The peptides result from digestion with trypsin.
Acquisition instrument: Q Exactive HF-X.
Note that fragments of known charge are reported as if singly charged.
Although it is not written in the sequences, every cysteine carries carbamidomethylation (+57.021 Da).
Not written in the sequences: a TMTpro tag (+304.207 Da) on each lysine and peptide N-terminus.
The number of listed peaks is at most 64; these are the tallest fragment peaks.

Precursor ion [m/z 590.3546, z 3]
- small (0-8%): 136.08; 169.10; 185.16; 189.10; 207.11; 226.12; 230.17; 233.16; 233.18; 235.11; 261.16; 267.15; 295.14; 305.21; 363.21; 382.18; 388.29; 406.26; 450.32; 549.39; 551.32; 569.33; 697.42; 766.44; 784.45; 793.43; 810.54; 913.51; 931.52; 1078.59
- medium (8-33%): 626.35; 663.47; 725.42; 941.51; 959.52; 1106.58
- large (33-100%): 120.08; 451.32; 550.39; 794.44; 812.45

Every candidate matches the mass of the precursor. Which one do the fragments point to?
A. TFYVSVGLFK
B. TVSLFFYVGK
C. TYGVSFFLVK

Best fit: C
How many b and y ions does each candidate match? 2 for A, 2 for B and 11 for C.

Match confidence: confident, 99%
Peak annotations:
120.08 immonium F
136.08 immonium Y
207.11 SF-CO internal
233.16 FL-CO internal
235.11 SF internal
261.16 FL internal
267.15 FF-CO internal
295.14 FF internal
305.21 intact tag
382.18 SFF internal
406.26 b1+
451.32 y1+
550.39 y2+
551.32 b2-H2O+
569.33 b2+
626.35 b3+
663.47 y3+
697.42 a4+
725.42 b4+
784.45 a5+
794.44 b5-H2O+
810.54 y4+
812.45 b5+
931.52 a6+
941.51 b6-H2O+
959.52 b6+
1078.59 a7+
1106.58 b7+